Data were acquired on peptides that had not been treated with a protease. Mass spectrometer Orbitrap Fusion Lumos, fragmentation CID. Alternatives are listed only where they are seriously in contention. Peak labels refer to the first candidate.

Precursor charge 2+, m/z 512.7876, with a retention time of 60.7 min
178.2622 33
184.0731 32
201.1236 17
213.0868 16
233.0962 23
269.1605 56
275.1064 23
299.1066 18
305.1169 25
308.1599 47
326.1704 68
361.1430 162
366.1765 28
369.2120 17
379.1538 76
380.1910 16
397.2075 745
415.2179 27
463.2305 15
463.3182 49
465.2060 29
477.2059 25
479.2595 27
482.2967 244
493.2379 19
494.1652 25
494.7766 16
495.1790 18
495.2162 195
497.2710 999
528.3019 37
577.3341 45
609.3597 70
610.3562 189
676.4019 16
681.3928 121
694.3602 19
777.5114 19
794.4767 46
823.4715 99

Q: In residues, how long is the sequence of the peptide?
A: 9 amino acid residues.

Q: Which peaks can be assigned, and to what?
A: 213.0868 = b2-H2O, 269.1605 = y2, 326.1704 = b3-H2O, 366.1765 = int VEH, 380.1910 = y3-H2O, 397.2075 = b4-H2O, 415.2179 = b4, 479.2595 = y4-H2O, 497.2710 = y4, 528.3019 = b5, 609.3597 = b6-H2O, 610.3562 = y5, 681.3928 = y6, 794.4767 = y7

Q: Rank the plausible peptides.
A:
- ETIAIVEHI - confident

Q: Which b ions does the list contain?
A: b4 and b5.

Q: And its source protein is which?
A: Pyridoxal phosphate homeostasis protein (PLPBP, O94903), residues 160 to 168.